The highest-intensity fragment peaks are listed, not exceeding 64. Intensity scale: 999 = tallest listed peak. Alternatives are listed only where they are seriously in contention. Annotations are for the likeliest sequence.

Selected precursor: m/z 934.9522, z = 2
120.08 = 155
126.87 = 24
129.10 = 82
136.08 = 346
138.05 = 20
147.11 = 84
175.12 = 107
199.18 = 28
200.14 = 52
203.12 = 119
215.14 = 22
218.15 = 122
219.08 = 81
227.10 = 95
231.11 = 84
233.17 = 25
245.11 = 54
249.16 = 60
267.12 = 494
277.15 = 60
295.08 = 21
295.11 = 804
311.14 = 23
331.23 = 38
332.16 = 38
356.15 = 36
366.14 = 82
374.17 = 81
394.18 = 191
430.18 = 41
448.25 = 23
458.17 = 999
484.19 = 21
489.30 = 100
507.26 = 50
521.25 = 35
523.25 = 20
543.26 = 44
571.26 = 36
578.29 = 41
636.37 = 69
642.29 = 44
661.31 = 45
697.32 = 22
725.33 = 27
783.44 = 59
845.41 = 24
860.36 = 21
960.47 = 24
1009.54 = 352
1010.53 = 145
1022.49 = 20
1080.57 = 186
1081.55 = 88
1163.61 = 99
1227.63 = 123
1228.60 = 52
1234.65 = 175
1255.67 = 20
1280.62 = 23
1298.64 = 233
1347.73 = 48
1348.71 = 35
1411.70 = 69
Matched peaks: immonium F at 120.08, y1-H2O at 129.10, immonium Y at 136.08, y1 at 147.11, y2-H2O at 200.14, y2 at 218.15, AM[Oxidation] internal at 219.08, PE internal at 227.10, b2-CH4SO at 231.11, YL-CO internal at 249.16, a2 at 267.12, YL internal at 277.15, b2 at 295.11, FY internal at 311.14, y3 at 331.23, LAM[Oxidation] internal at 332.16, PEF internal at 374.17, b3-CH4SO at 394.18, a3 at 430.18, b3 at 458.17, y5 at 489.30, b4-CH4SO at 507.26, a4 at 543.26, b4 at 571.26, y6 at 636.37, b5 at 642.29, b6-CH4SO at 725.33, y7 at 783.44, b7 at 860.36, y9 at 1009.54, y10 at 1080.57, y11-CH4SO at 1163.61, y12-CH4SO at 1234.65, y12-H2O at 1280.62, y12 at 1298.64, y13-CH4SO at 1347.73
Top candidate: M[Oxidation]FYLAM[Oxidation]APEFFGTIAK (secure, 99%)
Modified residues: oxidation on M1 and oxidation on M6
Molecular formula: C89H129N17O23S2
Calculated monoisotopic mass: 1867.8889 Da
Explained intensity: 80%
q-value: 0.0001
Protein match: Glucose-6-phosphate 1-dehydrogenase (zwf, P54547)
Species: Bacillus subtilis
Observed mass: 1867.890 Da

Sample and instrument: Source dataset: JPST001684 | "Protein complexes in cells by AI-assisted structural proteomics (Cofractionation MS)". Derived from Bacillus subtilis subsp. subtilis str. 168. The sample: strain: 168. Digested with trypsin. Data were collected on Q Exactive.